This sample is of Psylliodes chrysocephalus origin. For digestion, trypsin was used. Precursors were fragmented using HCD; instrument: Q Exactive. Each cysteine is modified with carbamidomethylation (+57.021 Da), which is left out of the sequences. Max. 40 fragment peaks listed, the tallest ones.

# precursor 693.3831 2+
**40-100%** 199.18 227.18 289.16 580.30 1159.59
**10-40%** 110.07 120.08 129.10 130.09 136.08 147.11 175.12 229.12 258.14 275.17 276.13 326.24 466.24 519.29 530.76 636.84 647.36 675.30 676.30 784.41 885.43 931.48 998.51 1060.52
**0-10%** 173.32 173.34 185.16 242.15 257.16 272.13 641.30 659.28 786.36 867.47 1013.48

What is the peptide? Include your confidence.
1. IIVEFHQMLQK	0.99

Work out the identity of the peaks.
110.07 is immonium H; 120.08 is immonium F; 129.10 is y1-H2O+; 130.09 is y1-NH3+; 147.11 is y1+; 199.18 is a2+; 227.18 is b2+; 229.12 is int(VE); 242.15 is int(LQ); 257.16 is y2-H2O+; 258.14 is y2-NH3+; 275.17 is y2+; 326.24 is b3+; 466.24 is y7++; 519.29 is y4+; 530.76 is y8++; 580.30 is y9++; 636.84 is y10++; 647.36 is y5+; 784.41 is y6+; 867.47 is b7+; 931.48 is y7+; 998.51 is b8+; 1060.52 is y8+; 1159.59 is y9+

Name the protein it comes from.
GMP synthase (glutamine-hydrolyzing) (PSYICH_LOCUS12116, A0A9P0D1R1), residues 461 to 471.

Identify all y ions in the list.
y1, y2, y4, y5, y6, y7, y8, y9 and y10.

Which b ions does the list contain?
b2, b3, b7 and b8.

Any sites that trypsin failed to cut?
Zero missed sites.